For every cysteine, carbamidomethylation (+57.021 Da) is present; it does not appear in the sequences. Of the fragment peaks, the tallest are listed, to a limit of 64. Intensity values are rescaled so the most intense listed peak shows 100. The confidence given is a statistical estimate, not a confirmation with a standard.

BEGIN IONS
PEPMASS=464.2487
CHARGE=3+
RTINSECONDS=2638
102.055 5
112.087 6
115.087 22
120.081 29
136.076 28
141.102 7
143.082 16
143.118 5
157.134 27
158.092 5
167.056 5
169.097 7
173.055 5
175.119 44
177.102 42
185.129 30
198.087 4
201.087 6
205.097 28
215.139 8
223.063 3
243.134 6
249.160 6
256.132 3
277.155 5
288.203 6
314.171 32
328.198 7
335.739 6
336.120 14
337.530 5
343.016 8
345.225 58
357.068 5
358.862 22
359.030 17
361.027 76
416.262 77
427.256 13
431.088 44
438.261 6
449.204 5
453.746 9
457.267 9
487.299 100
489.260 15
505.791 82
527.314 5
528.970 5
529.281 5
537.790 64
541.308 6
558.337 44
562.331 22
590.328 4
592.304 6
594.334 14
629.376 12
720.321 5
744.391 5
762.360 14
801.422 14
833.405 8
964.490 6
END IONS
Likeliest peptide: LAELYGDAAAAGIR (0.99)
Modifications: none
Calculated monoisotopic mass: 1389.7252 Da
Mass error: -0.7 ppm
Explained intensity: 53%
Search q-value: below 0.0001
From protein: Triosephosphate isomerase (tpiA, Q0RH07)
Protein's organism: Frankia alni
Measured neutral mass: 1389.724 Da
Marked peaks: 102.055 immonium E | 112.087 immonium R-NH3 | 115.087 internal AA-CO | 136.076 immonium Y | 143.082 internal AA | 157.134 a2 | 158.092 y1-NH3 | 173.055 internal GD | 175.119 y1 | 185.129 b2 | 201.087 internal AE | 215.139 internal EL-CO | 243.134 internal EL | 249.160 internal LY-CO | 277.155 internal LY | 288.203 y2 | 314.171 b3 | 328.198 y3-NH3 | 336.120 internal YGD | 345.225 y3 | 416.262 y4 | 427.256 b4 | 449.204 internal LYGD | 487.299 y5 | 541.308 y6-NH3 | 558.337 y6 | 629.376 y7 | 762.360 b7 | 801.422 y9 | 833.405 b8 | 964.490 y10

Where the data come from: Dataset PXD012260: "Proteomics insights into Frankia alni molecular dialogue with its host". The sample comes from Frankia alni ACN14a. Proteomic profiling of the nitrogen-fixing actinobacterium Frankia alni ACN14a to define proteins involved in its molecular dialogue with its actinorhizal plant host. Sample conditions: strain: ACN14a. Digestion of the proteins employed trypsin. Recorded on Q Exactive.